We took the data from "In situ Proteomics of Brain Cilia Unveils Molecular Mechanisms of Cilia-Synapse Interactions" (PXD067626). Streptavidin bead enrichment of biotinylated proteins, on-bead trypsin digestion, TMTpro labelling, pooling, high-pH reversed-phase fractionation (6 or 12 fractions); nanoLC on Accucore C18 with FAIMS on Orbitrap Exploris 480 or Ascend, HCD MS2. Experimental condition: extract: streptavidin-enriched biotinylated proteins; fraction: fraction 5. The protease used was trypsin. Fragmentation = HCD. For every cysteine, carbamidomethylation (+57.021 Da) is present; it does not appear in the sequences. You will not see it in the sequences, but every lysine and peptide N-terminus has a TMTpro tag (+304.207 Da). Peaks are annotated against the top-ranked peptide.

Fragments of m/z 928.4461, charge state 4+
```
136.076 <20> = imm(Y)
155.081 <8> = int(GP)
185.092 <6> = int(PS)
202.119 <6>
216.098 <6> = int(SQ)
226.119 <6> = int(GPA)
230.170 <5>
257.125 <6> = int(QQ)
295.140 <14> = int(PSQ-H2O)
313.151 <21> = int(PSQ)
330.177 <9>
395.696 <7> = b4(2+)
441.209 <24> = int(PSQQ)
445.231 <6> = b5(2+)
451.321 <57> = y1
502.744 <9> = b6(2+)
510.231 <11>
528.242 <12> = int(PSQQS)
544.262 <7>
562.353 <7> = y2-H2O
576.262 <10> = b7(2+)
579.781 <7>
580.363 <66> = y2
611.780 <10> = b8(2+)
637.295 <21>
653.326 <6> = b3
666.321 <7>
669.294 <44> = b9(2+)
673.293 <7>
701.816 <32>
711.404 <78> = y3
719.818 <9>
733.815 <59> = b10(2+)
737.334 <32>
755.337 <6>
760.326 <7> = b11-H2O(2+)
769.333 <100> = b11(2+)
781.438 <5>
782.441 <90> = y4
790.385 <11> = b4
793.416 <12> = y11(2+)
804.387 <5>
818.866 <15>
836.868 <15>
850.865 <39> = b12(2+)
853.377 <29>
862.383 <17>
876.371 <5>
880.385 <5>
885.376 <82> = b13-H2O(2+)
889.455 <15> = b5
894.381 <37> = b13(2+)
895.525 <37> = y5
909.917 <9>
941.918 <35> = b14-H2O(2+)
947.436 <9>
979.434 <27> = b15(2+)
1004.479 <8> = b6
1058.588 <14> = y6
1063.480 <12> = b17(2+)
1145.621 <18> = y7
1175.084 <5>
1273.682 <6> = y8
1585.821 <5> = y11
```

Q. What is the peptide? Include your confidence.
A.
1) NSM(ox)HVDM(ox)ADEAYSIGPAPSQQSYLAMEK	very high, 99%

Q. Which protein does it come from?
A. Methylcrotonoyl-CoA carboxylase subunit alpha, mitochondrial (Mccc1, Q99MR8), residues 81 to 108.

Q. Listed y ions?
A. y1, y2, y3, y4, y5, y6, y7, y8 and y11.

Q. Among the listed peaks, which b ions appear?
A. b3, b4, b5, b6, b7, b8, b9, b10, b11, b12, b13, b15 and b17.

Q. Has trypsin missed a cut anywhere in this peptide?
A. Count: 0.